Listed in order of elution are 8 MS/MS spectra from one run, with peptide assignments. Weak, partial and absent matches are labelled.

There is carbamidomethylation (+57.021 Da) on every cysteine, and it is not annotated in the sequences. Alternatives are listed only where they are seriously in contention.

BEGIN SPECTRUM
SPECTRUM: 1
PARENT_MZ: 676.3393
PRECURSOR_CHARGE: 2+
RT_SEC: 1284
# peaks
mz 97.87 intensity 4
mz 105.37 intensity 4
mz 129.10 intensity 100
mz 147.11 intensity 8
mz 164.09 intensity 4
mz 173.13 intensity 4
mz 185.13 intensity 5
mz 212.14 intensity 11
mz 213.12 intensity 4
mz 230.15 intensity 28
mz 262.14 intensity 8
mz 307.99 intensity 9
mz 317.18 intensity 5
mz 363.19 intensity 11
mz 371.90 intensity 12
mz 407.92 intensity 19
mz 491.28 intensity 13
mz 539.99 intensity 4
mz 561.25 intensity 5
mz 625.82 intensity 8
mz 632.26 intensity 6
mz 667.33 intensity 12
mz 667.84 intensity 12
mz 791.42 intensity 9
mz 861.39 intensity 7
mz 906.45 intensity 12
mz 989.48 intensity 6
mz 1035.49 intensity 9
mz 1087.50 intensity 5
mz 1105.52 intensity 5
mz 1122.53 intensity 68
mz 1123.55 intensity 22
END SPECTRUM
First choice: TKSEDSNVKTDK (confidence 0.99)
Monoisotopic mass: 1350.6627 Da
Observed mass: 1350.664 Da
Residues whose order the peaks leave open: S6-V8
What each peak is: y1-H2O (129.10), y10 (1122.53), b2 (230.15), y4 (491.28), y8 (906.45), prec-H2O^2+ iso1 (667.84), prec-H2O^2+ (667.33), y3 (363.19), b2-H2O (212.14), y7 (791.42), y9 (1035.49), y2 (262.14), y1 (147.11), y11^2+ (625.82), b8 (861.39), b5 (561.25), b3 (317.18), b2-NH3 (213.12)

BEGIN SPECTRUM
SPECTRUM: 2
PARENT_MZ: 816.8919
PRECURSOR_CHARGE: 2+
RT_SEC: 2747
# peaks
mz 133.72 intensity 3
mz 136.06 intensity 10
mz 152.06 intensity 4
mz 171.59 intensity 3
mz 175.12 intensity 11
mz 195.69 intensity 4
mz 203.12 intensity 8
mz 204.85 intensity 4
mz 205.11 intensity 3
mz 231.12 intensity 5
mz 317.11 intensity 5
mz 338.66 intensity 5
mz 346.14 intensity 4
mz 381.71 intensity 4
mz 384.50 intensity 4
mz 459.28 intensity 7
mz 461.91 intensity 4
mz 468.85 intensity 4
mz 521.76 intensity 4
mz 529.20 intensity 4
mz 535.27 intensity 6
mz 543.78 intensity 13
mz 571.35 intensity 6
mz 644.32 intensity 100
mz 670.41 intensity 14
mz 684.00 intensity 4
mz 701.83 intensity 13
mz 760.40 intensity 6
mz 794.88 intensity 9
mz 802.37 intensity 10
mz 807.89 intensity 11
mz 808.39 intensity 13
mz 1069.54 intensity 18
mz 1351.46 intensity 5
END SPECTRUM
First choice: MVDSNPTQTAEQRR (confidence 0.90)
Monoisotopic mass: 1631.7686 Da
From protein: ATP synthase subunit delta (atpH, P63658)
Observed mass: 1631.769 Da
Residues whose order the peaks leave open: M1-V2, S4-N5, P6-Q8, T9-E11, Q12-R13
What each peak is: y11^2+ (644.32), y9-NH3 (1069.54), y9^2+ (543.78), prec-NH3^2+ (808.39), y12^2+ (701.83), y1 (175.12), prec-H2O^2+ (807.89), a2 (203.12), y3 (459.28), y9-NH3^2+ (535.27), y6 (760.40), b2 (231.12), int(DSN) (317.11), b3 (346.14), b5-H2O (529.20)

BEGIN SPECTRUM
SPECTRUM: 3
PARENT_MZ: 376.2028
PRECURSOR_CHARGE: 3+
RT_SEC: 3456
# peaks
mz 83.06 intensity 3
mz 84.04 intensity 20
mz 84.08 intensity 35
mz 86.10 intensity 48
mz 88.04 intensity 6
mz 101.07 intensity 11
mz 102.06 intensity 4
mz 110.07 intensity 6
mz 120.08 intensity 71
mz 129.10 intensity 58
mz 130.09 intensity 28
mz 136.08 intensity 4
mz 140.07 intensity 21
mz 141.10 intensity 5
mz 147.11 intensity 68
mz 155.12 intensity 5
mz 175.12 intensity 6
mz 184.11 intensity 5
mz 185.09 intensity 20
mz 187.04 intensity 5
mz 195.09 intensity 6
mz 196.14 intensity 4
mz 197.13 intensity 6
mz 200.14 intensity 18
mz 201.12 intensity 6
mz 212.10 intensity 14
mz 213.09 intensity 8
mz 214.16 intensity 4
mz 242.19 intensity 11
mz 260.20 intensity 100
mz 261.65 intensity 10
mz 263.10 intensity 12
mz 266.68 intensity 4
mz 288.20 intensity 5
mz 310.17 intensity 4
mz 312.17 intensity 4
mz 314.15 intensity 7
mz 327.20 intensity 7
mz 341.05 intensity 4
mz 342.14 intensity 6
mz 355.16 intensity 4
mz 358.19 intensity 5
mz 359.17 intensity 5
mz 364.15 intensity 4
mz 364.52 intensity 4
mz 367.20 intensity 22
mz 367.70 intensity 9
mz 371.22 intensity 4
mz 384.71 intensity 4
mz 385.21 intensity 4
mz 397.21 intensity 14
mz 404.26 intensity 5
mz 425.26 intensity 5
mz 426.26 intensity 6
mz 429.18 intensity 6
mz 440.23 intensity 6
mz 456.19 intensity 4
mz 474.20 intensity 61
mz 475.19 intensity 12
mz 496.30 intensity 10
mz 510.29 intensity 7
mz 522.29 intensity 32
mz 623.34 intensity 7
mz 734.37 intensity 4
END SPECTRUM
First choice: GHVADDKKTR (confidence 0.50)
Observed mass: 1125.587 Da
What each peak is: K-NH3 immonium (84.08), y1 (175.12), b2 (195.09), H immonium (110.07), D immonium (88.04), y3 (404.26), y4^2+ (266.68)

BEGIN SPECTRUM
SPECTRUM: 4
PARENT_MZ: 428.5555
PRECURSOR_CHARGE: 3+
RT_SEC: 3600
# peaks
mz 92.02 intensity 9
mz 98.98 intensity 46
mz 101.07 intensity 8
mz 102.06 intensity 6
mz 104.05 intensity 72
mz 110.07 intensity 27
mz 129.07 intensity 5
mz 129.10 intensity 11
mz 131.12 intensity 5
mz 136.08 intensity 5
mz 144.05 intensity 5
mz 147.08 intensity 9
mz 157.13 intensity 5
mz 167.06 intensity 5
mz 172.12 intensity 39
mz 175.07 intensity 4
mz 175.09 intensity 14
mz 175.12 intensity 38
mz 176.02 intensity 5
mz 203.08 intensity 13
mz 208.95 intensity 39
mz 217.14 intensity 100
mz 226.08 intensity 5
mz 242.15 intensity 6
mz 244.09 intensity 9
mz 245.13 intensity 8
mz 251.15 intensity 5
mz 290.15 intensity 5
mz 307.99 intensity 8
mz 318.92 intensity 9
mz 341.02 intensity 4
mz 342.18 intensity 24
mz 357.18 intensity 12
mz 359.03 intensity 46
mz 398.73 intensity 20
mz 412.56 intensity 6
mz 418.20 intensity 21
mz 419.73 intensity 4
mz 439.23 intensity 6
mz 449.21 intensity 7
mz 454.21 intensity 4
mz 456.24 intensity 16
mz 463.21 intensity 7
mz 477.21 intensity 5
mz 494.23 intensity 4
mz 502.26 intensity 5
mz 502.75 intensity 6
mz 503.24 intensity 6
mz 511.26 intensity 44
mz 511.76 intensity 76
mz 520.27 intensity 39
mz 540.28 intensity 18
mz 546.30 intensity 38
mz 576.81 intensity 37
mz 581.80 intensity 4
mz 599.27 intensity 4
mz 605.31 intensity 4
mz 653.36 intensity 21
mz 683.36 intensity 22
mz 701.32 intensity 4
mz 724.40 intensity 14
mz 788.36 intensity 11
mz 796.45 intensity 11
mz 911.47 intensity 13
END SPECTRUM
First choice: MIQDLHKQDR (confidence 0.99)
Monoisotopic mass: 1282.6452 Da
From protein: Ribosome-binding factor A (rbfA, P65966)
Observed mass: 1282.645 Da
Residues whose order the peaks leave open: none
What each peak is: a2 (217.14), y8-NH3^2+ (511.76), M immonium (104.05), y8-H2O^2+ (511.26), y8^2+ (520.27), y4 (546.30), y1 (175.12), y9^2+ (576.81), H immonium (110.07), y5^2+ (342.18), y5 (683.36), y3 (418.20), y6^2+ (398.73), y7^2+ (456.24), y7 (911.47), int(IQD) (357.18), y6 (796.45), int(QD) (244.09), b2 (245.13), Q immonium (101.07), int(IQ) (242.15), int(LH) (251.15), y2 (290.15), int(QDLH) (494.23)

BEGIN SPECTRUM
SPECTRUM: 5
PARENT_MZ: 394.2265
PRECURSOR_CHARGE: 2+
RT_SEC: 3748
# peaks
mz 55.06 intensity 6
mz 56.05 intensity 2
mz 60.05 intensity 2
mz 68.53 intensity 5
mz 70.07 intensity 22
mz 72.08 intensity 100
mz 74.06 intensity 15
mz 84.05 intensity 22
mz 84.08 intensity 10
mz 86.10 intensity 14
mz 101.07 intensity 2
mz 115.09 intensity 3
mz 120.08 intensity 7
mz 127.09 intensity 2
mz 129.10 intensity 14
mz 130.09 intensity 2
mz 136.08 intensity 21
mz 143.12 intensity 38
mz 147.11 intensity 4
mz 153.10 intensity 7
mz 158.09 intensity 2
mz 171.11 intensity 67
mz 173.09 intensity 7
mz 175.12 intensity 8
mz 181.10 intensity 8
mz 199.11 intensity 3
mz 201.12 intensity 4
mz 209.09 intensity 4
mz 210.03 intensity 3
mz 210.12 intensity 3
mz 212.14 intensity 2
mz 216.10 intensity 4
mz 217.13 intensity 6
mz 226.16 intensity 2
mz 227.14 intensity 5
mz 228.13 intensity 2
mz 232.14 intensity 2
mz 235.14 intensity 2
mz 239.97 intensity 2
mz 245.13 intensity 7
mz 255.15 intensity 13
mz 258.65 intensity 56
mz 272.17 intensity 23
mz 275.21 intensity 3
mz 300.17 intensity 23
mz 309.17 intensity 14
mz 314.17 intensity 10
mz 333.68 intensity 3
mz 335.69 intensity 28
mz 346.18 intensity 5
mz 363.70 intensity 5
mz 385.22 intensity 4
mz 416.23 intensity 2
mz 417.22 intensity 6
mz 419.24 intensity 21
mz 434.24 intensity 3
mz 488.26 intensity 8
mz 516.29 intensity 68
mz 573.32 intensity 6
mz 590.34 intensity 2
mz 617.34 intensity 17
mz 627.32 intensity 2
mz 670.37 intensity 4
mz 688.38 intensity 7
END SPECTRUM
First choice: VATPFPR (confidence 0.99)
Monoisotopic mass: 786.4388 Da
From protein: Asparagine--tRNA ligase (asnS, P67571)
Observed mass: 786.438 Da
Residues whose order the peaks leave open: none
What each peak is: V immonium (72.08), y4 (516.29), b2 (171.11), y4^2+ (258.65), a2 (143.12), y6-H2O^2+ (335.69), y5-H2O^2+ (300.17), y2 (272.17), P immonium (70.07), y3 (419.24), y5 (617.34), T immonium (74.06), y5^2+ (309.17), y2-NH3 (255.15), y1 (175.12), int(TP-H2O) (181.10), b2-H2O (153.10), F immonium (120.08), int(AT) (173.09), y6 (688.38), int(PF) (245.13), int(PF-CO) (217.13), prec-H2O^2+ (385.22), y6-H2O (670.37), int(TP) (199.11), y1-NH3 (158.09)

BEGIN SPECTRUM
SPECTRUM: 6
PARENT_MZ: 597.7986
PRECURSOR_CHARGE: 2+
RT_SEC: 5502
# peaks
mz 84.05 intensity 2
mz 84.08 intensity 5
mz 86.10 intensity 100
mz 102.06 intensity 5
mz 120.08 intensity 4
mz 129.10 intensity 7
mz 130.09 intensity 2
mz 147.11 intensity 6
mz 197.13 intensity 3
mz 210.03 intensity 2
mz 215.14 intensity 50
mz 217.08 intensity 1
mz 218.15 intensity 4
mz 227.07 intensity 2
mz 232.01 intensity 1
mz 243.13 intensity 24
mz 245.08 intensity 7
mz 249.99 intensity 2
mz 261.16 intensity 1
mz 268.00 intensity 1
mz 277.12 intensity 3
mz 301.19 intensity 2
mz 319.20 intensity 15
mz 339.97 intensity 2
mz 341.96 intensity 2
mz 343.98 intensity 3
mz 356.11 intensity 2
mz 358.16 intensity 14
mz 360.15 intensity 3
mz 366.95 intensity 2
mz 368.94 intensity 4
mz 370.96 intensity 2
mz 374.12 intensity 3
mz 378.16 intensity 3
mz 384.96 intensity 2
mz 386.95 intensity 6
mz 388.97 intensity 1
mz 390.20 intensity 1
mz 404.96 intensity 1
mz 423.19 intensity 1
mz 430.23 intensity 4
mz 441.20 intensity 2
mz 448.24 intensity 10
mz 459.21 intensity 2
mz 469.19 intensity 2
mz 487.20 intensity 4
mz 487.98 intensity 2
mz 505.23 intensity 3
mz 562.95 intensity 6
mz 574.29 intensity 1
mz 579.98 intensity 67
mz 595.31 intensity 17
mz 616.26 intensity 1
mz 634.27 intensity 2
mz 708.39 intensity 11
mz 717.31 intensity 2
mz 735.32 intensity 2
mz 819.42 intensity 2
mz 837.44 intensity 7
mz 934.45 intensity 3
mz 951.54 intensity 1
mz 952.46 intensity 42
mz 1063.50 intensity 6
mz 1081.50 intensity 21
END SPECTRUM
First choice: IEDELFETAK (confidence 0.99)
Monoisotopic mass: 1193.5816 Da
From protein: Enolase (eno, O69174)
Observed mass: 1193.583 Da
Residues whose order the peaks leave open: none
What each peak is: L/I immonium (86.10), a2 (215.14), y8 (952.46), b2 (243.13), y9 (1081.50), y5 (595.31), y3 (319.20), b3 (358.16), y6 (708.39), y4 (448.24), y7 (837.44), int(ED) (245.08), y1-H2O (129.10), y1 (147.11), y9-H2O (1063.50), E immonium (102.06), K-NH3 immonium (84.08), y2 (218.15), F immonium (120.08), y4-H2O (430.23), b4 (487.20), int(FET) (378.16), int(FE) (277.12), y8-H2O (934.45), int(EDE) (374.12), int(DELF) (505.23), int(FET-H2O) (360.15), b4-H2O (469.19), y7-H2O (819.42), E-H2O immonium (84.05), int(EDE-H2O) (356.11), a4 (459.21), y3-H2O (301.19), int(ED-H2O) (227.07), y1-NH3 (130.09), int(ELF) (390.20), int(ED-CO) (217.08), int(LF) (261.16)

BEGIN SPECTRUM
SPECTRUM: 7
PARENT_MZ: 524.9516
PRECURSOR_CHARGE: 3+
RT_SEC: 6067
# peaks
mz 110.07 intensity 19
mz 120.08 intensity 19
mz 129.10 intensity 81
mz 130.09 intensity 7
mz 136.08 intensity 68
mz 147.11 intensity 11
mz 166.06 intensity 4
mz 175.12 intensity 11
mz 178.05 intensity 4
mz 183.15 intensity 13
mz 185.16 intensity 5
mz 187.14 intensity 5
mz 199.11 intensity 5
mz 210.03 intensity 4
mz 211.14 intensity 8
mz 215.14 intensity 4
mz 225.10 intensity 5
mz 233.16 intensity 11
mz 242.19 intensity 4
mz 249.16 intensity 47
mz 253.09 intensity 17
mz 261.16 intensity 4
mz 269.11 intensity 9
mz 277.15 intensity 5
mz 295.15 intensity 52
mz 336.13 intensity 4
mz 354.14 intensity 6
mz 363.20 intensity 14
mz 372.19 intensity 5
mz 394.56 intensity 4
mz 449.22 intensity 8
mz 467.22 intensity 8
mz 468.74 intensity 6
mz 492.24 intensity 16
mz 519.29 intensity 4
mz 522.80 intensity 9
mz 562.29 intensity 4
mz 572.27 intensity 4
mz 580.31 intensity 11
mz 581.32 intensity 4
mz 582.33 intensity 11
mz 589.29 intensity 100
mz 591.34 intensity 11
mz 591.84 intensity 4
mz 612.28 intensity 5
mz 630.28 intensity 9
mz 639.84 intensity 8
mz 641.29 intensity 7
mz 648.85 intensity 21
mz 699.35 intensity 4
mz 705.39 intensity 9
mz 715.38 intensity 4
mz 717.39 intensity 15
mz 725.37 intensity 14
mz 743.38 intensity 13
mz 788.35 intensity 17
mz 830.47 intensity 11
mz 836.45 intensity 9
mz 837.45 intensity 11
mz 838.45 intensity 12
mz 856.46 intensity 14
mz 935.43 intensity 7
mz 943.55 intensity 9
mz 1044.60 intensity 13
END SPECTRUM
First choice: YIDHTLLKPESTR (confidence 0.99)
Monoisotopic mass: 1571.8308 Da
From protein: Deoxyribose-phosphate aldolase 1 (deoC1, P61108)
Observed mass: 1571.833 Da
Residues whose order the peaks leave open: S11-T12
What each peak is: y5 (589.29), Y immonium (136.08), y5^2+ (295.15), a2 (249.16), y11^2+ (648.85), H immonium (110.07), int(DH) (253.09), y4 (492.24), y6 (717.39), b7 (856.46), y3 (363.20), b6-H2O (725.37), b6 (743.38), y9 (1044.60), b7-H2O (838.45), y7 (830.47), y1 (175.12), y10-H2O^2+ (582.33), y10^2+ (591.34), b5 (630.28), y8 (943.55), y9^2+ (522.80), y12^2+ (705.39), int(IDHT) (467.22), y11-H2O^2+ (639.84), int(DHT) (354.14), int(DH-CO) (225.10), b5-H2O (612.28), b6^2+ (372.19), int(TL-CO) (187.14), b2 (277.15), int(TL) (215.14), int(LK) (242.19), y5-NH3 (572.27), a6 (715.38), y10^3+ (394.56), int(DHT-H2O) (336.13)

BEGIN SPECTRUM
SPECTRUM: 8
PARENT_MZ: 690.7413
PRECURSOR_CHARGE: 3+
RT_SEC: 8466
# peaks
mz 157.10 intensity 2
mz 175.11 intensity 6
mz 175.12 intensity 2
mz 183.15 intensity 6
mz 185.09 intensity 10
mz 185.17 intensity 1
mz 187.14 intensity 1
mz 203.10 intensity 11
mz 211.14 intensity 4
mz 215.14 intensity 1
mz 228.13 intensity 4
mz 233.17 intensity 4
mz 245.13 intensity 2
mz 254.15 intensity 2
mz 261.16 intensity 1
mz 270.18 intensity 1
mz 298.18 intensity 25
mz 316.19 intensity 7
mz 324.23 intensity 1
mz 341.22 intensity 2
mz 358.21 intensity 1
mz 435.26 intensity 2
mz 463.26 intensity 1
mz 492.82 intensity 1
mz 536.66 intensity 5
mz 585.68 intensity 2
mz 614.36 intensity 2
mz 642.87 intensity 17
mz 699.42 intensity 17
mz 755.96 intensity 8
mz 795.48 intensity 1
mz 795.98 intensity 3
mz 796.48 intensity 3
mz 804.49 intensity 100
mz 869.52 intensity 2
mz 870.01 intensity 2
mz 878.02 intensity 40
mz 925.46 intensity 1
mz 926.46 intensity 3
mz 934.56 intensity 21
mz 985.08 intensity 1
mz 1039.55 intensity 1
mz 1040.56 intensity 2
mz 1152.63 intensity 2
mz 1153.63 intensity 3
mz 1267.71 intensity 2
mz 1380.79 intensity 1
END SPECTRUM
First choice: TTIFPILGGGERLGTLVLGR (confidence 0.99)
Monoisotopic mass: 2069.1997 Da
From protein: Global transcriptional regulator CodY (codY, P63843)
Observed mass: 2069.202 Da
Residues whose order the peaks leave open: G9-E11, R12-G19
What each peak is: y16^2+ (804.49), y17^2+ (878.02), b3-H2O (298.18), y18^2+ (934.56), y14^2+ (699.42), y13^2+ (642.87), b2 (203.10), b2-H2O (185.09), y15^2+ (755.96), b3 (316.19), int(PI-CO) (183.15), a2 (175.11), int(PI) (211.14), int(LGG) (228.13), int(IF-CO) (233.17), y16-NH3^2+ iso1 (796.48), y16-NH3^2+ (795.98), y17^3+ (585.68), y1 (175.12), y12^2+ (614.36), y13-NH3 (1267.71), a4 (435.26), int(ILGG) (341.22), int(FP) (245.13), int(TI-CO) (187.14), int(PIL) (324.23), y16-H2O^2+ (795.48), int(TI) (215.14), y14-NH3 (1380.79), b4 (463.26), int(IF) (261.16), int(IFP) (358.21), y9^2+ (492.82), int(VLG) (270.18), y19^2+ (985.08)

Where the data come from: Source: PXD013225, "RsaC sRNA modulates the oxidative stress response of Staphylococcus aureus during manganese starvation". The sample comes from Staphylococcus aureus. Cytoplasmic protein extracts from cells grown 6 h, trypsin digestion, label-free spectral count nanoLC-MS/MS (TripleTOF 5600 or Q Exactive), in triplicate. For digestion, trypsin was used.